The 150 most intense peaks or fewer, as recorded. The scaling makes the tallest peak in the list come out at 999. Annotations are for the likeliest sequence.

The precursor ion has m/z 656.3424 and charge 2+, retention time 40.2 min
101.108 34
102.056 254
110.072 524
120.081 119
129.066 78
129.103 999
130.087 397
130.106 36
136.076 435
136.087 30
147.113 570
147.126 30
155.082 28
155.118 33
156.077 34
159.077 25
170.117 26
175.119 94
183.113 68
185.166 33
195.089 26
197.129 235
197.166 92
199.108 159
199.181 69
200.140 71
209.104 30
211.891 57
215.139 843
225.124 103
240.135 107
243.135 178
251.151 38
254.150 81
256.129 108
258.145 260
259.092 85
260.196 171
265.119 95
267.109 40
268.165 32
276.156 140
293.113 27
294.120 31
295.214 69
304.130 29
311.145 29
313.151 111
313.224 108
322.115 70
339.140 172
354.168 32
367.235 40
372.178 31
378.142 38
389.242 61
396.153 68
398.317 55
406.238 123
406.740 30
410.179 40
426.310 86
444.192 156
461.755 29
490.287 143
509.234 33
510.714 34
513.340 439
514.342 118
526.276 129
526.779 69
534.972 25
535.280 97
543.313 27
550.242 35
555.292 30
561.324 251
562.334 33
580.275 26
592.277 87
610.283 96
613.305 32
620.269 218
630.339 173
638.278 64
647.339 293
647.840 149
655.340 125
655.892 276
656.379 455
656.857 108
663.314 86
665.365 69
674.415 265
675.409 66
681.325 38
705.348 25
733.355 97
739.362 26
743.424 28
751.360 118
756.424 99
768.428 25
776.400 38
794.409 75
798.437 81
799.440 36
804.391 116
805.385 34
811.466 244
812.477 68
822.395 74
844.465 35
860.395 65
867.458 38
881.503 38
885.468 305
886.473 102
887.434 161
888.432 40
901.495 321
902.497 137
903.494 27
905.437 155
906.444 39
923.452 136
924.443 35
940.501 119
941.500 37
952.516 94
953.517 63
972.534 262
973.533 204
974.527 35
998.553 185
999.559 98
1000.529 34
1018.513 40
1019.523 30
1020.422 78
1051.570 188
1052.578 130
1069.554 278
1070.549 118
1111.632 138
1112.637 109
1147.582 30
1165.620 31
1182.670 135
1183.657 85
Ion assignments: y1-H2O (129.103), a2 (215.139), y1 (147.113), imm(H) (110.072), y1-NH3 (130.087), prec-H2O²⁺ (647.339), y9 (1069.554), y6 (674.415), y2-H2O (258.145), a1 (102.056), y5 (561.324), y7 (811.466), b5-H2O (620.269), b2 (243.135), b8-H2O (905.437), prec-H2O²⁺ 13C (647.840), y4 (490.287), y2 (276.156), b8 (923.452), y9-H2O²⁺ (526.276), y7²⁺ (406.238), y8 (940.501), b6 (751.360), y9 13C (1070.549), b7-H2O (804.391), b2-H2O (225.124), y9²⁺ (535.280), b6-H2O (733.355), a5 (610.283), internal-EE (259.092), a7 (794.409), b7 (822.395), y9-H2O²⁺ 13C (526.779), y7 13C (812.477), internal-EEH (396.153), b5 (638.278), y3 (389.242), internal-EH (267.109), b9-H2O (1018.513), b8-H2O 13C (906.444), internal-HL (251.151), internal-EEH-H2O (378.142), y8 13C (941.500), y1-H2O 13C (130.106), imm(K) (101.108), internal-IEEH (509.234), b3-H2O (354.168), b3 (372.178), y10-NH3 (1165.620), y7²⁺ 13C (406.740), b9-H2O 13C (1019.523), y8-H2O²⁺ (461.755), y5-H2O (543.313)
Proposed peptide: EIEEHLATLEK
Estimated probability: 99%
Calculated monoisotopic mass: 1310.6718 Da
Intensity explained: 48%
Cleavages seen: 9 of 10
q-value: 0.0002
Taxon: Clostridioides difficile
Precursor neutral mass: 1310.670 Da
Order not shown by the fragments: E1-I2

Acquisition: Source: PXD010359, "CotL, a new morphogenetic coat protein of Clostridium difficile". Organism(s): Clostridioides difficile 630. Sample conditions: strain: 630; material: spores; extract: total spore proteins, urea 8 M. Protein digestion was performed with trypsin. Instrument and fragmentation method: Q Exactive HF, HCD.